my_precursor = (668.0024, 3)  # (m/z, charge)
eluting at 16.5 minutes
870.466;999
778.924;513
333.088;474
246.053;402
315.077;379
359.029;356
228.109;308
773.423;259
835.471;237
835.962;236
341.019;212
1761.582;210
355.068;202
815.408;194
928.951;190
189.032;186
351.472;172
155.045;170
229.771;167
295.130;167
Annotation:
189.032: b1+
246.053: b2+
315.077: b3-H2O+
333.088: b3+
773.423: y8+
778.924: y15++
835.471: y16++
870.466: y9+
Hits:
#1 (fo)-C(cam)GSLGNIHHKPGGGQVEVK [40%]
Precursor neutral mass: 2000.985 Da

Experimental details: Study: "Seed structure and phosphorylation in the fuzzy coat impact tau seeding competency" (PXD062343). Organism(s): Homo sapiens. The study asks how tau filament core structure and phosphorylation of the disordered fuzzy coat affect tau seeding in primary neurons and mice. For the proteomics part, tau was phosphorylated in vitro with single kinases (CK1 delta, GSK3 beta, SAPK4) or a combination of all three. Excised gel bands were analysed by LC-MS/MS to map phosphorylation sites against untreated tau, with one run per treatment. The sample: treatment: GSK3 beta kinase. Digestion of the proteins employed trypsin. The spectra come from Orbitrap Exploris 480, and fragmentation was by HCD.